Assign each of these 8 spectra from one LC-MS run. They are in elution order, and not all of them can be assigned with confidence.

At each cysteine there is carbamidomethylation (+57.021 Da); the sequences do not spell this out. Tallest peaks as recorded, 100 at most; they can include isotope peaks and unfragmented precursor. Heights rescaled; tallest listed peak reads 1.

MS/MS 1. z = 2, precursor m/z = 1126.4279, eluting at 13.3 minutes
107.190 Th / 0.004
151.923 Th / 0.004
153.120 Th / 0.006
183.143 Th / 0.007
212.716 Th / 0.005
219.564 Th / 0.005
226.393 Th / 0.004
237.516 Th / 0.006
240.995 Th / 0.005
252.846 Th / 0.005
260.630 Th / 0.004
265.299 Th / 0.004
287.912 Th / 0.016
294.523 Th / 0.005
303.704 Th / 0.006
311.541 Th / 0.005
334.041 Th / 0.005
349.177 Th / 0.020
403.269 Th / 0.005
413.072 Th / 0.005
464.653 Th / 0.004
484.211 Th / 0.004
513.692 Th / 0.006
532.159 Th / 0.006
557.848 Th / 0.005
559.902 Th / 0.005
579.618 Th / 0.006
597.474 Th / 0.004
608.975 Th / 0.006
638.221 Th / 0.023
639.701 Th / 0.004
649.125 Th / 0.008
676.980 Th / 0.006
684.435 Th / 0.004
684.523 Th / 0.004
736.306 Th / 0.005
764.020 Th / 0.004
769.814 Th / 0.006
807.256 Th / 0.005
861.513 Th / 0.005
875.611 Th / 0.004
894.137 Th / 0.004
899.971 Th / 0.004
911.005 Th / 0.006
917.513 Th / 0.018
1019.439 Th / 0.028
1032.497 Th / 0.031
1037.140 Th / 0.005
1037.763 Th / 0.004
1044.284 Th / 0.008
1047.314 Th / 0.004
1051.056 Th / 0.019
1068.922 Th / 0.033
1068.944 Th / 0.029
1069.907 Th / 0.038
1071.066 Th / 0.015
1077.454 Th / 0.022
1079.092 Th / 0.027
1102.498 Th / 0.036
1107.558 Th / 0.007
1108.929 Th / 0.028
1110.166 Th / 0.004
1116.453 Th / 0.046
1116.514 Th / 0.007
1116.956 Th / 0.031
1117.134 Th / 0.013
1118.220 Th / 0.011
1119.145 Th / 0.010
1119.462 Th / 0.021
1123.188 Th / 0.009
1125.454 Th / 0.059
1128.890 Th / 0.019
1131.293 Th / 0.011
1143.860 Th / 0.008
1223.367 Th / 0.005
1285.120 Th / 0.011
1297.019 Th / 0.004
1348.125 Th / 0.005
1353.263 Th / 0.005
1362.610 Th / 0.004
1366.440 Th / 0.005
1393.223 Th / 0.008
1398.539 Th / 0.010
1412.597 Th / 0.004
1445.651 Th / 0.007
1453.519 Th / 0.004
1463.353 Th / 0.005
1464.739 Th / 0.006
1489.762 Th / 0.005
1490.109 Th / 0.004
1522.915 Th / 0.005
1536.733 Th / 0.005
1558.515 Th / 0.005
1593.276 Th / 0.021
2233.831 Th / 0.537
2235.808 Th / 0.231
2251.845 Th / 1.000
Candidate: QRGS[Phospho]ETDT[Phospho]DSEIHESASDK [0.30]; alternatively QRGS[Phospho]ETDTDSEIHES[Phospho]ASDK [0.10]; alternatively QRGSET[Phospho]DT[Phospho]DSEIHESASDK [0.05]; alternatively another sequence or form [0.55]
Positional isomers that this scan does not fully resolve.
Observed mass: 2250.841 Da
Assigned peaks for the first candidate: 349.177 y3; 1102.498 y10; 1398.539 y12; 638.221 b5; 1366.440 b11; 1077.454 precursor-H3PO4++; 2251.845 precursor

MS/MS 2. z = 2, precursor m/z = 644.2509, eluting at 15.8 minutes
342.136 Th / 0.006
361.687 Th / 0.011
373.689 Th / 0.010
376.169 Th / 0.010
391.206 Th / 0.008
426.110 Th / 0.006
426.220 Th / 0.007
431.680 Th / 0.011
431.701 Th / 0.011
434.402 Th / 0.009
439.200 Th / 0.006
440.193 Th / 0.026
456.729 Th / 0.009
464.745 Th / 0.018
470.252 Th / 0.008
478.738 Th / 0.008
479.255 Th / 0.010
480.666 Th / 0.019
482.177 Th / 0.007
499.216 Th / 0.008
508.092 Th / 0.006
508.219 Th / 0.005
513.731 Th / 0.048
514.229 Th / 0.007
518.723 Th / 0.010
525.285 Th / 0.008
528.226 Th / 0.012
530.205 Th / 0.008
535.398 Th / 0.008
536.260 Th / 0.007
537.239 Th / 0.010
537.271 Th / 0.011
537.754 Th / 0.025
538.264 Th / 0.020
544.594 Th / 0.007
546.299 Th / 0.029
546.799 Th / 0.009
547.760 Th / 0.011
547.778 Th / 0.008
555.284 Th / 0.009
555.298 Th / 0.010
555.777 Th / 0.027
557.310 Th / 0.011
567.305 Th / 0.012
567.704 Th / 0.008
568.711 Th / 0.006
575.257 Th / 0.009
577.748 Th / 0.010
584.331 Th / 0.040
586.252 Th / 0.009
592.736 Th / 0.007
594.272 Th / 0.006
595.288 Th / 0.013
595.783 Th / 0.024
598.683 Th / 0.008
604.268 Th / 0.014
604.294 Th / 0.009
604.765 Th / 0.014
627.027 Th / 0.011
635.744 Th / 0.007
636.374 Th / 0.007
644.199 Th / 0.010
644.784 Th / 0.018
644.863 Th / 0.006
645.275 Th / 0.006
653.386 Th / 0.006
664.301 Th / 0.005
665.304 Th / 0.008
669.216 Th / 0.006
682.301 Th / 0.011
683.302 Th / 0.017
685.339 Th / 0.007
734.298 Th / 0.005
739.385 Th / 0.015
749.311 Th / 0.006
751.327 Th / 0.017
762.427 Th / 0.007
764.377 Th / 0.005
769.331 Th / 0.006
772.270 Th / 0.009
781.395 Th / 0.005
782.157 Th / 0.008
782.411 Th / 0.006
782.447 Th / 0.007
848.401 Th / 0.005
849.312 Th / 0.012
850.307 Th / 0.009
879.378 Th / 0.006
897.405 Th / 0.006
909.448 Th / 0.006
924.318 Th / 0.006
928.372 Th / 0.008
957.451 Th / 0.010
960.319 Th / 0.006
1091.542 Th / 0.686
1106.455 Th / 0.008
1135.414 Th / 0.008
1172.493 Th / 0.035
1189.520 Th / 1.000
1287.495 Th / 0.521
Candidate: YFQS[Phospho]PSRS[Phospho]R [0.55]; alternatively YFQS[Phospho]PS[Phospho]RSR [0.30]
Positional isomers that this scan does not fully resolve.
Source protein: Serine/arginine-rich splicing factor 7 (SRSF7, Q16629); Observed mass: 1286.487 Da
Assigned peaks for the first candidate: 682.301 y5; 849.312 y6; 439.200 b3; 584.331 y5-H3PO4; 664.301 y5-H2O; 751.327 y6-H3PO4; 376.169 y6-H3PO4++; 879.378 y7-H3PO4; 960.319 y7-NH3; 440.193 y7-H3PO4++; 480.666 y7-NH3++; 513.731 y8-H3PO4++; 508.219 b4-H3PO4; 772.270 b6-H2O; 848.401 b7-H3PO4; 928.372 b7-H2O; 635.744 precursor-NH3++; 1287.495 precursor; 514.229 y8-H3PO4++ M+1

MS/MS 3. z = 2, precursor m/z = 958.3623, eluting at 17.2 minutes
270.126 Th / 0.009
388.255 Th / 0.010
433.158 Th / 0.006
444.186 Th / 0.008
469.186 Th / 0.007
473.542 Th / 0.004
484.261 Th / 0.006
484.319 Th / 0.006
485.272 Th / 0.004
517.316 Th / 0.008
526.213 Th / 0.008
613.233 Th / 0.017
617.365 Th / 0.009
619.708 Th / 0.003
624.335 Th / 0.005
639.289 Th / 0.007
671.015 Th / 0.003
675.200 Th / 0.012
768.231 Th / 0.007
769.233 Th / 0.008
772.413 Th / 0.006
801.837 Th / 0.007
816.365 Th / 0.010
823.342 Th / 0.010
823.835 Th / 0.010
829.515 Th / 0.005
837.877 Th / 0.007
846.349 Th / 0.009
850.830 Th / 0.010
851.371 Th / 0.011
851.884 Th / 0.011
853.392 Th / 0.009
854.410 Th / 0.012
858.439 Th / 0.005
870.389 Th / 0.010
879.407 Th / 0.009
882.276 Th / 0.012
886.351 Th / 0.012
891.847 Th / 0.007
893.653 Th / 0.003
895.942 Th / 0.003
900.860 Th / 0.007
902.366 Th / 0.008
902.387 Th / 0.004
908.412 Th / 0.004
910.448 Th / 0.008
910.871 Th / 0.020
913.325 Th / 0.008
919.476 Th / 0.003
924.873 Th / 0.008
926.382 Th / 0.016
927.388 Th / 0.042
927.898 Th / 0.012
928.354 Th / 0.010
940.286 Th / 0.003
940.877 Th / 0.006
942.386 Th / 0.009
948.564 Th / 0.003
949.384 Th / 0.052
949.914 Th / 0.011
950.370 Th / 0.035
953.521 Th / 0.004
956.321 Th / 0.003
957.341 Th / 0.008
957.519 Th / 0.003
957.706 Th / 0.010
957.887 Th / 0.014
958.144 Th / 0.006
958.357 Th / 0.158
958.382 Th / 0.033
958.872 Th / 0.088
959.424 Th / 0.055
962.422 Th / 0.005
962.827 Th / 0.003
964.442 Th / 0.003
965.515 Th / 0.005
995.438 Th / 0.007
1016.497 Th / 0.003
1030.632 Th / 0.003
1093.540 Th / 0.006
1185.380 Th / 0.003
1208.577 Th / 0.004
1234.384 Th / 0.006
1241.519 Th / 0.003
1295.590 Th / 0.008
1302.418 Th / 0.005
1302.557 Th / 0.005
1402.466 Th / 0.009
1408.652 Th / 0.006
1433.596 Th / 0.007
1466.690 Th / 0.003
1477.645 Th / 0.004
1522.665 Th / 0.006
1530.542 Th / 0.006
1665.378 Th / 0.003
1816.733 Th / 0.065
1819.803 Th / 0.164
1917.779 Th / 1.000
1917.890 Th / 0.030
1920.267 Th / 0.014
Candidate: AGY[Phospho]STDESSSSS[Phospho]LHATR [0.15]; alternatively AGY[Phospho]STDESSSS[Phospho]SLHATR [0.15]; alternatively AGY[Phospho]STDESSSSSLHAT[Phospho]R [0.05]; alternatively another sequence or form [0.65]
Positional isomers that this scan does not fully resolve.
Observed mass: 1914.710 Da
Assigned peaks for the first candidate: 484.261 y4; 851.371 y7; 1241.519 y11; 675.200 b6; 958.357 precursor++

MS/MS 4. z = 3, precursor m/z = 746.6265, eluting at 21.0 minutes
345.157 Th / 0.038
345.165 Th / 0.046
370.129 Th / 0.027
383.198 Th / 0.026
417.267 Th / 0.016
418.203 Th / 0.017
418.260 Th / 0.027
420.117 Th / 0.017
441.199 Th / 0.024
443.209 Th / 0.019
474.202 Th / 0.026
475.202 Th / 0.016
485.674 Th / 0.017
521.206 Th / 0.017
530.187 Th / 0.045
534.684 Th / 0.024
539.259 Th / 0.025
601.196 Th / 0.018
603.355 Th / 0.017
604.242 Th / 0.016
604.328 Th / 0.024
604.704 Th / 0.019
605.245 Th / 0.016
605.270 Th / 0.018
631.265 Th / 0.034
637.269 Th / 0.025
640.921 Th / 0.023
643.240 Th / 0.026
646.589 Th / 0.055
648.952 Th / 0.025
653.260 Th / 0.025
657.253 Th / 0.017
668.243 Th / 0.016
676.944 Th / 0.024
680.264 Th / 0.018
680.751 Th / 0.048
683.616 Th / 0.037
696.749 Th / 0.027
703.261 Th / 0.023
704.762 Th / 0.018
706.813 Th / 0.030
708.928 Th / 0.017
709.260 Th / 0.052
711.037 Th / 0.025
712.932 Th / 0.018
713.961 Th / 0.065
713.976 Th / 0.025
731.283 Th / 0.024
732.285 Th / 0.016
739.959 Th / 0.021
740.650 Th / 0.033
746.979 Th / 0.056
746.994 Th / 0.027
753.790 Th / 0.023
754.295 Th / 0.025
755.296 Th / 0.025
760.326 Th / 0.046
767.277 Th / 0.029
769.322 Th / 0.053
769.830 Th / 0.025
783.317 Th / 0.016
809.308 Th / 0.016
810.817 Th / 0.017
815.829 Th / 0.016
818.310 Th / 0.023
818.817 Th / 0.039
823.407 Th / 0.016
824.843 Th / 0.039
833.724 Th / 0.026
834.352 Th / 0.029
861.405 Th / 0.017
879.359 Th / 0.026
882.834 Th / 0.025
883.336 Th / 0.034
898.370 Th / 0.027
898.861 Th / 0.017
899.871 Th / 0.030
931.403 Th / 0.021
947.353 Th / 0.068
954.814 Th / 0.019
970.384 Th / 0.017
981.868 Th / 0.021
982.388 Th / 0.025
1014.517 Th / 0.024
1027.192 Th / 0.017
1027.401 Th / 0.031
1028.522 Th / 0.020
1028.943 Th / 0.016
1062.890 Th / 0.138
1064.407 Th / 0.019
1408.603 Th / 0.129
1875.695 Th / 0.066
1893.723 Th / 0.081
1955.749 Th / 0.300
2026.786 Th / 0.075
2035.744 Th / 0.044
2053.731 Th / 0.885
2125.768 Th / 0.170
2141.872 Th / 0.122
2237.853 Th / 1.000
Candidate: IACEEEFS[Phospho]DSEEEGEGGRK [0.50]; alternatively IACEEEFSDS[Phospho]EEEGEGGRK [0.40]
Positional isomers that this scan does not fully resolve.
Source protein: Histone deacetylase 1 (HDAC1, Q13547); Observed mass: 2236.858 Da
Assigned peaks for the first candidate: 861.405 y8; 680.264 y12++; 753.790 y13++; 818.310 y14++; 882.834 y15++; 947.353 y16++; 2053.731 y17; 1062.890 y18++; 708.928 y18+++; 345.157 b3; 474.202 b4; 879.359 b7; 631.265 y12-H3PO4++; 1408.603 y13-H3PO4; 769.322 y14-H3PO4++; 809.308 y14-H2O++; 1875.695 y16-H2O; 898.370 y16-H3PO4++; 1955.749 y17-H3PO4; 2035.744 y17-H2O; 2026.786 y18-H3PO4; 713.961 precursor-H3PO4+++; 2237.853 precursor; 475.202 b4 M+1; 754.295 y13++ M+1; 769.830 y14-H3PO4++ M+1; 818.817 y14++ M+1; 883.336 y15++ M+1

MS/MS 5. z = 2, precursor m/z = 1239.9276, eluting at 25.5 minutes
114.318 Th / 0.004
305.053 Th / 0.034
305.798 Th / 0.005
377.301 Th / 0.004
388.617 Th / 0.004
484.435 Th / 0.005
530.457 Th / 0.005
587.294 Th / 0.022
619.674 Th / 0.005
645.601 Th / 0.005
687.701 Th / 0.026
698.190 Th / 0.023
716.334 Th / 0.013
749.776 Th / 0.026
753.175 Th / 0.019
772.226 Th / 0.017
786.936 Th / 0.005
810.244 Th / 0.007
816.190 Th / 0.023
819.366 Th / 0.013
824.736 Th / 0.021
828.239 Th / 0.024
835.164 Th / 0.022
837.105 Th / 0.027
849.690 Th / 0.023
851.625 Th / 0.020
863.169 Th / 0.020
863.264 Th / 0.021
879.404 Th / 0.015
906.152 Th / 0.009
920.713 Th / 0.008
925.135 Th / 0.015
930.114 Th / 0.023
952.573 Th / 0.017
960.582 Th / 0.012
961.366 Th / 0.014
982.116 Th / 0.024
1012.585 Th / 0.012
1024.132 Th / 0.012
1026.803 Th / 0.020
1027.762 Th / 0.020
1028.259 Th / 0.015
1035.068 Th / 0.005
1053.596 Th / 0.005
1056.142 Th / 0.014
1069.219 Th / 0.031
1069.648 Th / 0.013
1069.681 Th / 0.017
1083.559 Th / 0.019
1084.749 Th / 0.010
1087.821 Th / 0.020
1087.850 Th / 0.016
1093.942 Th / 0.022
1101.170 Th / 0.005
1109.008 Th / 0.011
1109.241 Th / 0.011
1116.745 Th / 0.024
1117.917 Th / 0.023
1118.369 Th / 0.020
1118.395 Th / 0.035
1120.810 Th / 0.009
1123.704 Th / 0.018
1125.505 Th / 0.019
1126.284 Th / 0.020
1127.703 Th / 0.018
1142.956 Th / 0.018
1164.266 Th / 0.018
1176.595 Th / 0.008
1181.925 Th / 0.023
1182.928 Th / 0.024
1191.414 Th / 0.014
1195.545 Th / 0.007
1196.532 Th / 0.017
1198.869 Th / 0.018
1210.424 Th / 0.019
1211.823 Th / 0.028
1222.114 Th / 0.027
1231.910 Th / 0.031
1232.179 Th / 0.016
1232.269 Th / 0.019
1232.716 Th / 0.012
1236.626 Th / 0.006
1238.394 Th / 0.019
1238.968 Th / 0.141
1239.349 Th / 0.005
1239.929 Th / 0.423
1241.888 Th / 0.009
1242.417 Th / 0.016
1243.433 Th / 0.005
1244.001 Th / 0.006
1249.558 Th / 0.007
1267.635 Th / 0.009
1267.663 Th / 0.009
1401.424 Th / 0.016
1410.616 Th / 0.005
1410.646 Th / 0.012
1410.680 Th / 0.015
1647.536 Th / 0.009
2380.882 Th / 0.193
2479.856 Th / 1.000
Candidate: EDS[Phospho]CSGS[Phospho]DAGSAAGSTYEPSPMR [0.15]; alternatively EDSCS[Phospho]GS[Phospho]DAGSAAGSTYEPSPMR [0.10]; alternatively EDS[Phospho]CSGSDAGSAAGS[Phospho]TYEPSPMR [0.10]; alternatively EDS[Phospho]CS[Phospho]GSDAGSAAGSTYEPSPMR [0.10]; alternatively another sequence or form [0.55]
Positional isomers that this scan does not fully resolve.
Observed mass: 2477.841 Da
Assigned peaks for the first candidate: 587.294 y5; 716.334 y6; 879.404 y7; 1195.545 y11; 1410.646 y14; 1069.219 b9; 1249.558 y12-NH3; 1401.424 b15-H3PO4; 1239.929 precursor++

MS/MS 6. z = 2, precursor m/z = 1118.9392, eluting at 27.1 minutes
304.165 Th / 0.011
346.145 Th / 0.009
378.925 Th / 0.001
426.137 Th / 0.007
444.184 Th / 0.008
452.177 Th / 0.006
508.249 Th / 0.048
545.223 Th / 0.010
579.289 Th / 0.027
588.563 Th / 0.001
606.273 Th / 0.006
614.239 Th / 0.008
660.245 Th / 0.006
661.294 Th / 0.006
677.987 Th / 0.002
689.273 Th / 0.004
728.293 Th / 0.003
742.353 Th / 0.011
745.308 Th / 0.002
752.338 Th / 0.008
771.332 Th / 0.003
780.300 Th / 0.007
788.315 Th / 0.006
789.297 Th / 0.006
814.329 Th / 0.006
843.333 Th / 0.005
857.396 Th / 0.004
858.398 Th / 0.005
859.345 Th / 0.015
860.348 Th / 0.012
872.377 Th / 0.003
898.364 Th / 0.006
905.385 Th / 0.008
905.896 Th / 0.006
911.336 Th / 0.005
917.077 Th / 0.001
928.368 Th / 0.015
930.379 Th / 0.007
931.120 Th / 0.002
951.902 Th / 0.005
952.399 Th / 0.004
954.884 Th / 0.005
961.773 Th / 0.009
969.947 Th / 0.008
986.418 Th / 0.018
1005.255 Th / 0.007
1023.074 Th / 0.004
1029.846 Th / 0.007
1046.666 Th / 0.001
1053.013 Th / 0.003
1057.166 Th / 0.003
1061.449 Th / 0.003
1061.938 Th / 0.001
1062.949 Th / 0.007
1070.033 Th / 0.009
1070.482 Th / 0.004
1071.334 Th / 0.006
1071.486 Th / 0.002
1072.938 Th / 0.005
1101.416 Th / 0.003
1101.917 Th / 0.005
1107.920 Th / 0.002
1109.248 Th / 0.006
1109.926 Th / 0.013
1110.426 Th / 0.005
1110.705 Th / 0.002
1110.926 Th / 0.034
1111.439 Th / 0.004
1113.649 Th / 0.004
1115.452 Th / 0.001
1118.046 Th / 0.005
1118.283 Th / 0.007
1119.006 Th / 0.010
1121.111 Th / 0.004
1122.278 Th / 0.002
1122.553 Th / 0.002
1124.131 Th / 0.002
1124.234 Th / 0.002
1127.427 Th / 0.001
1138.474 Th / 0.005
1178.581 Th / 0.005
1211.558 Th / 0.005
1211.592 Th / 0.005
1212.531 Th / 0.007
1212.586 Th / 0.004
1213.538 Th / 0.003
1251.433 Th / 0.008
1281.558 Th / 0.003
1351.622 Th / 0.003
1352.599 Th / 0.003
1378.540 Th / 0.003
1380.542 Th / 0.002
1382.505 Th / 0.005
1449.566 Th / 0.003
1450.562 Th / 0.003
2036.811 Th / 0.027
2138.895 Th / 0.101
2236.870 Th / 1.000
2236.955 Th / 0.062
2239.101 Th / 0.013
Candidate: AEENTDQAS[Phospho]PQEDYAGFER [0.90]
Modifications: phosphorylation on S9; Mass error: +2.0 ppm; Intensity explained: 70%; Cleavages seen: 12 of 18; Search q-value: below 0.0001; Source protein: Midasin (MDN1, Q9NU22); Observed mass: 2235.864 Da
Assigned peaks: 304.165 y2; 508.249 y4; 579.289 y5; 742.353 y6; 857.396 y7; 986.418 y8; 1211.558 y10; 606.273 y10++; 1378.540 y11; 1449.566 y12; 2036.811 y17; 545.223 b5; 660.245 b6; 788.315 b7; 859.345 b8; 1251.433 b11; 780.300 y13-H2O++; 905.385 y16-H3PO4++; 928.368 b9-H3PO4; 1109.926 precursor-H2O++; 2236.870 precursor; 860.348 b8 M+1; 1110.426 precursor-H2O++ M+1; 1450.562 y12 M+1

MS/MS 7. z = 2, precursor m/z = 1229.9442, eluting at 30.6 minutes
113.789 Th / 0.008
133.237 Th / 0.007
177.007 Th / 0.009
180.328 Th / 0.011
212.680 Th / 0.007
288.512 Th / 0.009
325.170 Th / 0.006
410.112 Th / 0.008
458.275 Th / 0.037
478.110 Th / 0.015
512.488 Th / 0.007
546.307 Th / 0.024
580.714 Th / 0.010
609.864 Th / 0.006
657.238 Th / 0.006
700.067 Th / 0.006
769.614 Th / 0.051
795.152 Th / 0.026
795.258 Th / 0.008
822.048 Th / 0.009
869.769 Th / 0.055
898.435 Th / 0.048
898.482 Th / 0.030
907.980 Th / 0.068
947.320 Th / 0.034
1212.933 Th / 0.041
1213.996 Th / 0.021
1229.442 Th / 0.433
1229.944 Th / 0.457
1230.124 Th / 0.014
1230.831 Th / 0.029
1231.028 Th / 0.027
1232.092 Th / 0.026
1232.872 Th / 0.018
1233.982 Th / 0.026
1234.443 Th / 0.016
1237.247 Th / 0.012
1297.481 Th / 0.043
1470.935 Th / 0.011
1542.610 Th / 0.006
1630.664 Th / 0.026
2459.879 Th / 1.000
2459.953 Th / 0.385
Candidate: FYCDY[Phospho]CDTY[Phospho]LTHDSPSVR [0.20]; alternatively FY[Phospho]CDYCDTY[Phospho]LTHDSPSVR [0.20]; alternatively FY[Phospho]CDYCDT[Phospho]YLTHDSPSVR [0.05]; alternatively FYCDY[Phospho]CDT[Phospho]YLTHDSPSVR [0.05]; alternatively another sequence or form [0.50]
Positional isomers that this scan does not fully resolve.
Observed mass: 2457.874 Da
Assigned peaks for the first candidate: 458.275 y4; 898.435 y8; 1630.664 y13; 1229.944 precursor++

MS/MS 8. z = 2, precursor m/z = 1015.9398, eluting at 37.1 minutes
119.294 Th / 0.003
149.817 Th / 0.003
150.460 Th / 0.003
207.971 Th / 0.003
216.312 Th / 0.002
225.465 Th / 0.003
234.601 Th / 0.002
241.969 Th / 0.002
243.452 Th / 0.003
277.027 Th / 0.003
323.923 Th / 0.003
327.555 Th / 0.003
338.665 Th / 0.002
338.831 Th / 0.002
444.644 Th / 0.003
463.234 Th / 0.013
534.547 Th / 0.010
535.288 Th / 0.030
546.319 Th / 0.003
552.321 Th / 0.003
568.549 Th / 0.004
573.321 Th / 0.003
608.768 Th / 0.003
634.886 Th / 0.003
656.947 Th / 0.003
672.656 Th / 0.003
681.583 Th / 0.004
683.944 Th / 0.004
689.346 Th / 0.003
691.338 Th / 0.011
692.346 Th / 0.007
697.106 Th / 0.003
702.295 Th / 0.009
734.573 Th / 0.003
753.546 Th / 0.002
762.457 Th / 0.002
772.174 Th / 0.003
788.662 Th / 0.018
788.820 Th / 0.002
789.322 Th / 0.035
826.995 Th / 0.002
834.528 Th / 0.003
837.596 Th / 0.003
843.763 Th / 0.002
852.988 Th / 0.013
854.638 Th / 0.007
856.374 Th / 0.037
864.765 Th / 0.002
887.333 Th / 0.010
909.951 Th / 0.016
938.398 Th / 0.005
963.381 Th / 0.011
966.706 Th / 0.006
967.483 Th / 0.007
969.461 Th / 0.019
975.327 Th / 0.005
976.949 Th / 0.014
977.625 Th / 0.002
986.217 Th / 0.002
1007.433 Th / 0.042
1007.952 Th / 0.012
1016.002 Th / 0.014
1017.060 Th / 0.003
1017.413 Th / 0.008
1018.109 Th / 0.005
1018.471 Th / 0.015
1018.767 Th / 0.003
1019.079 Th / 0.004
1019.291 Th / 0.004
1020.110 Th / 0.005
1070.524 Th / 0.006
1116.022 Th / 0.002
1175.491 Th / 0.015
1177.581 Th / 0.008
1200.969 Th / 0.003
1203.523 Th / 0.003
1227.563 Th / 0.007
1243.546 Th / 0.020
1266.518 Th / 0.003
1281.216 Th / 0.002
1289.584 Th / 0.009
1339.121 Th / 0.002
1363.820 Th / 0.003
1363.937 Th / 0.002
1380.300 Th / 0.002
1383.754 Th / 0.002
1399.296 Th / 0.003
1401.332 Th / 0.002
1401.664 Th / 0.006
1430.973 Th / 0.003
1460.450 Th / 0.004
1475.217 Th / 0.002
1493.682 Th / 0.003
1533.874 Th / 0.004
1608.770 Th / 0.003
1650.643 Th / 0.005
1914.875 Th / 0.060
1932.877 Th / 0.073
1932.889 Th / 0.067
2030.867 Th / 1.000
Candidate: HGS[Phospho]GPNIILTGDSS[Phospho]PGFSK [0.45]; alternatively HGS[Phospho]GPNIILTGDS[Phospho]SPGFSK [0.15]; alternatively another sequence or form [0.40]
Positional isomers that this scan does not fully resolve.
Observed mass: 2029.865 Da
Assigned peaks for the first candidate: 535.288 y5; 702.295 y6; 789.322 y7; 1175.491 y11; 1401.664 y13; 856.374 b8; 969.461 b9; 1650.643 b16; 691.338 y7-H3PO4; 887.333 y8-NH3; 938.398 y18-H2O++; 788.820 b15-NH3++; 1007.433 precursor-NH3++; 2030.867 precursor; 692.346 y7-H3PO4 M+1

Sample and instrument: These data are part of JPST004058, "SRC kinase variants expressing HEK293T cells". Sample origin: Homo sapiens. Conditions of this sample: strain: HEK293T; material: cell lysate; extract: TiO2 phosphopeptide enrichment. Digestion was done with trypsin.